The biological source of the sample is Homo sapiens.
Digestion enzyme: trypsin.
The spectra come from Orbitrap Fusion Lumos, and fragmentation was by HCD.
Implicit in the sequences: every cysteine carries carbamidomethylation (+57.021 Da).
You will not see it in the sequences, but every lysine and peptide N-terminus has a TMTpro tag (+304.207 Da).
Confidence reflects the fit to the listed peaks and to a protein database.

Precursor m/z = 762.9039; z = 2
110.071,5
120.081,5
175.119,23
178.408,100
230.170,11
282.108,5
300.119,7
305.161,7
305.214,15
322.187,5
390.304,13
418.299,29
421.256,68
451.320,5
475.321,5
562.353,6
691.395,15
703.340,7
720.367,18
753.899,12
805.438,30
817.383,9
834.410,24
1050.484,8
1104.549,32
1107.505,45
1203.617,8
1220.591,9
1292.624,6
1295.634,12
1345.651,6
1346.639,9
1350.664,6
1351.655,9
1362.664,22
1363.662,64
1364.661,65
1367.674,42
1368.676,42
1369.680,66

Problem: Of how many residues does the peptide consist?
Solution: Length: 11 residues.

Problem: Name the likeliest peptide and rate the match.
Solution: IGSENPSDVFR 99%

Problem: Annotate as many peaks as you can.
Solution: 120.08: imm. F, 175.12: y(1), 282.11: internal PSD-H2O, 300.12: internal PSD, 305.16: y(2)-NH3, 305.21: intact tag, 322.19: y(2), 390.30: a(1), 418.30: b(1), 421.26: y(3), 475.32: b(2), 562.35: b(3), 691.40: b(4), 703.34: y(6)-NH3, 720.37: y(6), 753.90: precursor-H2O^2+, 805.44: b(5), 817.38: y(7)-NH3, 834.41: y(7), 1050.48: y(9), 1104.55: b(8), 1107.51: y(10), 1203.62: b(9)